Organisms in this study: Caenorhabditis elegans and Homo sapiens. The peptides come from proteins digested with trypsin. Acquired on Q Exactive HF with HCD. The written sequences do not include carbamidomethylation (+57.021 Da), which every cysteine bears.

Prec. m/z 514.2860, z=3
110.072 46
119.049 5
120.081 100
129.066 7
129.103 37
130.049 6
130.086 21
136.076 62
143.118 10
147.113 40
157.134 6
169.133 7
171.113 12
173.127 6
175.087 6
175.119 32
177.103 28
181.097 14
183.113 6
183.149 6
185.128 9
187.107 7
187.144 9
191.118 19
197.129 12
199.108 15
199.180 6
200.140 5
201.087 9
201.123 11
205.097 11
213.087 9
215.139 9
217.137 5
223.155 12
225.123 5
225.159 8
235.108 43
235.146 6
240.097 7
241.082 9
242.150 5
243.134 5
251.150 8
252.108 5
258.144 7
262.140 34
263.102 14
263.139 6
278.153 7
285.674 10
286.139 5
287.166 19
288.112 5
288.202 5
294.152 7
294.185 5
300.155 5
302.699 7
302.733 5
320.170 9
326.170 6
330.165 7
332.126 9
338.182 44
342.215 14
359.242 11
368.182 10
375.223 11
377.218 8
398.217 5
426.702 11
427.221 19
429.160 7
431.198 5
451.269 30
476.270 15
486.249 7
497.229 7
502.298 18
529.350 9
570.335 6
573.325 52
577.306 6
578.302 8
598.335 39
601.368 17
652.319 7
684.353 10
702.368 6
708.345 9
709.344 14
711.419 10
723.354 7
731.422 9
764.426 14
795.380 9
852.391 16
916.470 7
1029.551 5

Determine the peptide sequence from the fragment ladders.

Converting the precursor at m/z 514.2860 (3+) to neutral mass gives 1539.836 Da.

y ions, from the C-terminus, starting at water plus a proton (19.018):
y1 147.113: +128.095 = K
y2 262.140: +115.027 = D
y3 375.223: +113.083 = L/I
y4 476.270: +101.047 = T
y5 573.325: +97.055 = P
y6 702.368: +129.043 = E
Subtract the last y ion from the whole peptide (MH+): 838.48 = a gap, not read here

b ladder, read from the N-terminal end, beginning with a proton (1.007):
b2 201.123: +200.116 = maybe L/I + S, or T + V; order not shown
b3 338.182: +137.059 = H
b4 451.269: +113.087 = L/I
b5 598.335: +147.066 = F
b6 711.419: +113.084 = L/I

b 711.419 plus y 702.368 differs from the neutral mass plus two protons by 128.06 = Q

Partial sequence: [gap 200.116]HLFLQEPTLDK. L is written for L/I.

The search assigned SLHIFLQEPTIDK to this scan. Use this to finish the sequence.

200.116 Da is SL, whose residues add up to 200.116.
The peptide's calculated mass is 1539.830 Da.

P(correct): 99%
Assignments: {"y(1)": 147.113, "y(2)": 262.140, "y(3)": 375.223, "y(4)": 476.270, "y(5)": 573.325, "y(5)^2": 287.166, "y(6)": 702.368, "b(2)": 201.123, "b(3)": 338.182, "b(4)": 451.269, "b(5)": 598.335, "b(6)": 711.419, "y(1)-H2O": 129.103, "y(1)-NH3": 130.086, "y(6)-H2O": 684.353, "b(2)-H2O": 183.113, "b(3)-H2O": 320.170, "a(2)": 173.127, "int TID": 330.165, "int HIF": 398.217, "int PTID": 427.221, "imm H": 110.072, "imm F": 120.081}